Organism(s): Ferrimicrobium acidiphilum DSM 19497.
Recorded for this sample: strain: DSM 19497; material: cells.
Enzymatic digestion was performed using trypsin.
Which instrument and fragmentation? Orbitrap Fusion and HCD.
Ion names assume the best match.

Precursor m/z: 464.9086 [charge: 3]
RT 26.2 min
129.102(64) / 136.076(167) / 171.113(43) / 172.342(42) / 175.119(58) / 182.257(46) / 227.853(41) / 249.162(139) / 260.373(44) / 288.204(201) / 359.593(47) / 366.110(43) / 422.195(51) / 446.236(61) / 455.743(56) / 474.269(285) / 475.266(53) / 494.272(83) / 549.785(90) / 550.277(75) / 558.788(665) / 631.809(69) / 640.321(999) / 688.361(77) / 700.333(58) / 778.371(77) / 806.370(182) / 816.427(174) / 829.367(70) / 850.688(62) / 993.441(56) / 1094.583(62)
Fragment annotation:
175.119 y1
288.204 y2
474.269 y4
558.788 y9^2
640.321 y10^2
806.370 b6
549.785 y9-H2O^2
550.277 y9-NH3^2
631.809 y10-NH3^2
249.162 a2
778.371 a6
171.113 int(LG)
136.076 immonium Y
Possible identities:
- LYERDELGEIR (confidence 0.99)
Mods: none
Intensity explained: 72%
Bonds covered: 6 of 10
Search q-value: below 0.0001
Protein: Calcineurin-like phosphoesterase (FEAC_19880, A0A0D8FSK5)
Residues: 250-260
Species: Ferrimicrobium acidiphilum
Precursor neutral mass: 1391.704 Da